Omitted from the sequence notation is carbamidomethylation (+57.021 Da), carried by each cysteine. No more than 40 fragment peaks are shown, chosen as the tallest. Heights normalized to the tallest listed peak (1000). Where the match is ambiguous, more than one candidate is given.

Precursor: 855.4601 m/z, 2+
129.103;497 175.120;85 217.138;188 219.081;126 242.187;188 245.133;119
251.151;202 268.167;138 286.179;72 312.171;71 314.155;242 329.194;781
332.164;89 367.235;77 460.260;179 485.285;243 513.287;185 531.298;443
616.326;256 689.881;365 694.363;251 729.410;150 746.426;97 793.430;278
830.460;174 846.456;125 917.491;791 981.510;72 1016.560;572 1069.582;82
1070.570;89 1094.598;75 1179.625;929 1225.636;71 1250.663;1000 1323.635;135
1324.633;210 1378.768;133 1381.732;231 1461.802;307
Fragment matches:
175.120  y1
217.138  int LM-CO
219.081  b2
242.187  int IK
245.133  int LM
312.171  y3-NH3
314.155  b3-H2O
329.194  y3
332.164  b3
460.260  b4
485.285  y5
513.287  b5-H2O
531.298  b5
616.326  y6
689.881  y13²⁺
694.363  b6
729.410  y7
746.426  y14²⁺
793.430  b7
830.460  y8
846.456  p-H2O²⁺
917.491  y9
981.510  b9
1016.560  y10
1094.598  b10
1179.625  y11
1225.636  b11
1250.663  y12
1378.768  y13
1381.732  b13
Call: MSIKAYVSTLMGVPGR
Confidence: near certain, 99%
Calculated mass: 1708.9004 Da
Matched intensity: 82%
Bonds covered: 12 of 15
Precursor neutral mass: 1708.906 Da

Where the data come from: Origin (species): Homo sapiens. The proteins underwent trypsin digestion. Dissociation method: HCD.